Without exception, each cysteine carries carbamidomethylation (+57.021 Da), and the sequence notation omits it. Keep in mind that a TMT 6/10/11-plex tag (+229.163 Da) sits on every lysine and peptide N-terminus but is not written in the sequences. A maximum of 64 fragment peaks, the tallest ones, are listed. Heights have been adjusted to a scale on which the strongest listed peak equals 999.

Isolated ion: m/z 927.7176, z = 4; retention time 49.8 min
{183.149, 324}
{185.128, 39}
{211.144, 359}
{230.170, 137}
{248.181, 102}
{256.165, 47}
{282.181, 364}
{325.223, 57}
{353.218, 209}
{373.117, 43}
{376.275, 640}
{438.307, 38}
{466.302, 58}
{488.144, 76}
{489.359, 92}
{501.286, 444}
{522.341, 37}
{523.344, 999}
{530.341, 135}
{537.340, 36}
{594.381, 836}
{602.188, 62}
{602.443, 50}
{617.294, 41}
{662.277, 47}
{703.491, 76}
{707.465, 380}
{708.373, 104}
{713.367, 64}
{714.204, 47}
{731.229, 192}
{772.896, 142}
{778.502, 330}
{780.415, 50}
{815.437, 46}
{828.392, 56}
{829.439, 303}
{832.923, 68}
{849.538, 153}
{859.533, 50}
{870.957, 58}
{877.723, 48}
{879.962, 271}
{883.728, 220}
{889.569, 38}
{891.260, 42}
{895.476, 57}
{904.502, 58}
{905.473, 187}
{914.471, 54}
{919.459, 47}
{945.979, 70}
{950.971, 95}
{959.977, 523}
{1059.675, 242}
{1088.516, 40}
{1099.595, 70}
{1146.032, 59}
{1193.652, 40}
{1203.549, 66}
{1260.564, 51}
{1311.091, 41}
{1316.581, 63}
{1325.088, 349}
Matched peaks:
376.275 → y1 +K
523.344 → y2 +F
594.381 → y3 +A
707.465 → y4 +L
778.502 → y5 +A
849.538 → y6 +A
1059.675 → y8 +PL
530.341 → y8++
501.286 → b3 +GVD
713.367 → b5 +PD
828.392 → b6 +D
708.373 → b9++ +ETK
772.896 → b10++ +E
829.439 → b11++ +I
879.962 → b12++ +T
959.977 → b13++ +C
1088.516 → b15++ +PC
1146.032 → b16++ +D
1203.549 → b17++ +D
1260.564 → b18++ +N
1325.088 → b19++ +E
870.957 → b12-H2O++
950.971 → b13-H2O++
1316.581 → b19-NH3++
183.149 → internal PL-CO
185.128 → internal LA
211.144 → internal PL
256.165 → internal LAA
282.181 → internal PLA
353.218 → internal PLAA
373.117 → internal PCD
466.302 → internal PLAAL
488.144 → internal PCDD
537.340 → internal PLAALA
602.188 → internal PCDDN
731.229 → internal PCDDNE
230.170 → cleaved tag
Proposed peptide: GVDPDDETKEITCPCDDNEPLAALAFK
Certainty: very strong
Elemental formula: C151[13C]12H258N35[15N]3O55S2; Error: +2.6 ppm; Cleavages seen: 19 of 26; Protein: Elongation factor G (fusA, A0A6P1ZH09); Residues: 290-316; Species: Oceanidesulfovibrio marinus; Neutral mass: 3706.841 Da; Residues the ladder does not order: G1-D3, P4-D5, E7-K9, P14-C15, P20-L21

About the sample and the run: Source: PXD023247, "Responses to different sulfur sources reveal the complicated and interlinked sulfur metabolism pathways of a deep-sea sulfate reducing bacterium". Organism: Oceanidesulfovibrio marinus. The sample: run type: fraction series; strain: CS1; material: cells. The sample was digested using trypsin. Acquisition details: instrument Q Exactive Plus, fragmentation HCD.